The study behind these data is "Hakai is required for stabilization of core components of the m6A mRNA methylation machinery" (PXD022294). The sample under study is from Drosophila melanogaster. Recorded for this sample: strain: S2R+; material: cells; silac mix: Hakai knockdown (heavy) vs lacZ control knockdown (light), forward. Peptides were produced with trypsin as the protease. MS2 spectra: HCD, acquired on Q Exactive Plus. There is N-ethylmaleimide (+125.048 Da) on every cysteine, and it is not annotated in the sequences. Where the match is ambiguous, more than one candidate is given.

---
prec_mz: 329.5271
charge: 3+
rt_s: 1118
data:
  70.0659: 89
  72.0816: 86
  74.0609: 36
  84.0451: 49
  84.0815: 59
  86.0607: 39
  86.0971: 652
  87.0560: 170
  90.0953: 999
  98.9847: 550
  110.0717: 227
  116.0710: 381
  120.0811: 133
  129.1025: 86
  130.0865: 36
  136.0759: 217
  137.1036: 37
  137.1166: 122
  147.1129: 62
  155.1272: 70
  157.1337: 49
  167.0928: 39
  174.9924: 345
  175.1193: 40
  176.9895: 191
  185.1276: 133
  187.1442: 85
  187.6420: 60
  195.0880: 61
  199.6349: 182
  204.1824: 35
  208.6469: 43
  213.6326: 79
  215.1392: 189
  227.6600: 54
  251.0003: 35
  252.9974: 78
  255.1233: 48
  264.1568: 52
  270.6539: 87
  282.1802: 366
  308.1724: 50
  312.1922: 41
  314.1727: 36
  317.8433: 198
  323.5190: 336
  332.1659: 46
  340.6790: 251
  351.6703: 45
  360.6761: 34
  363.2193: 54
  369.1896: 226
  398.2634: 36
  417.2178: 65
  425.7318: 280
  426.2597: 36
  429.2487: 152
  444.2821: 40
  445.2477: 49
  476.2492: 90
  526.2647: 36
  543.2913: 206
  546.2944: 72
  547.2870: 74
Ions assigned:
185.1276: y1 +R(+10.01)
282.1802: y2 +P
429.2487: y3 +F
543.2913: y4 +N
340.6790: y5^2 +H
369.1896: y6^2 +G
425.7318: y7^2 +L
444.2821: b4
526.2647: y4-NH3
332.1659: y5-NH3^2
360.6761: y6-NH3^2
417.2178: y7-NH3^2
308.1724: LGH internal
70.0659: imm P
86.0971: imm L/I
87.0560: imm N
110.0717: imm H
120.0811: imm F
Ranking:
- K(+8.01)LGHNFPR(+10.01) 0.99
Formula: C32[13C]12H69N9[15N]6O10
Monoisotopic mass: 985.5577 Da
Error: +1.8 ppm
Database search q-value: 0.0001
Neutral mass: 985.559 Da
Order taken from the database: none